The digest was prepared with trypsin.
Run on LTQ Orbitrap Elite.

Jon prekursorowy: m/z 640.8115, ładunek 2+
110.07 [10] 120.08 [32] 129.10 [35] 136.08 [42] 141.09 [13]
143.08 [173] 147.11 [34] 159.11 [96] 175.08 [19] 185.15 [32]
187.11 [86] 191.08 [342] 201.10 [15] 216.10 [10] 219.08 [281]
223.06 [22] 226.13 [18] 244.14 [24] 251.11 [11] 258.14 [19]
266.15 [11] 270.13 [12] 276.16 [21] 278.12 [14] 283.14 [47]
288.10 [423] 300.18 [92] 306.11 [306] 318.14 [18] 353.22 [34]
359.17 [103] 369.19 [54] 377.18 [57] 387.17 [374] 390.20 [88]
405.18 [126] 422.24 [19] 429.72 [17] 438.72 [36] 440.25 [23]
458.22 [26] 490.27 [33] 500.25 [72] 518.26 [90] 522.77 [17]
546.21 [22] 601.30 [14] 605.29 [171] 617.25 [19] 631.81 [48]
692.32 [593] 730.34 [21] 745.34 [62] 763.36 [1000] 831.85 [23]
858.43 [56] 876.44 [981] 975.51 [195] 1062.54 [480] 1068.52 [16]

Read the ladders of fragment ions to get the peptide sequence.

The neutral mass is 1279.608 Da for the 2+ precursor at m/z 640.8115.

From the C-terminus, the y series, with water plus one proton (19.018) as its origin:
y1 147.11: +128.09 = K
y2 276.16: +129.05 = E
y3 390.20: +114.04 = N
y5 605.29: +215.09 = perhaps N + T, or Q + S (order unknown)
y6 692.32: +87.03 = S
y8 876.44: +184.12 = perhaps A + L/I (order unknown)
y9 975.51: +99.07 = V
y10 1062.54: +87.03 = S
Step from the final y ion to the whole peptide (MH+): 218.08 = perhaps A + M(+15.99), or M + S (order unknown)

Here is the b series, read from the N-terminus and starting from a proton (1.007):
b2 219.08: +218.07 = perhaps A + M(+15.99), or M + S (order unknown)
b3 306.11: +87.03 = S
b4 405.18: +99.07 = V
b5 518.26: +113.08 = L/I
b? 763.36: +245.10 = perhaps M + N (order unknown)

Across the two ladders, b 518.26 to the complement of y 692.32: 71.04 = A
Across the two ladders, b 763.36 to the complement of y 605.29: 87.03 = S
Across the two ladders, b 763.36 to the complement of y 390.20: 128.06 = Q

What the steps support is {218.07}SVLASSQNEK; they leave the rest open. Leu and Ile weigh the same, so both are written L.

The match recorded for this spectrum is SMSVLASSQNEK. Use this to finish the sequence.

The gap of 218.07 is SM, calculated 218.073.
Total: 1279.608 Da calculated, 1279.608 Da from the precursor.

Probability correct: 99%
Annotated peaks: 129.10: y1-H2O, 147.11: y1, 187.11: internal-SV, 191.08: a2, 216.10: internal-SQ, 219.08: b2, 276.16: y2, 278.12: a3, 288.10: b3-H2O, 306.11: b3, 377.18: a4, 387.17: b4-H2O, 390.20: y3, 405.18: b4, 429.72: y8-H2O²⁺, 438.72: y8²⁺, 490.27: a5, 500.25: b5-H2O, 518.26: b5, 522.77: y10-H2O²⁺, 605.29: y5, 631.81: prec-H2O²⁺, 692.32: y6, 763.36: b8, 858.43: y8-H2O, 876.44: y8, 975.51: y9, 1062.54: y10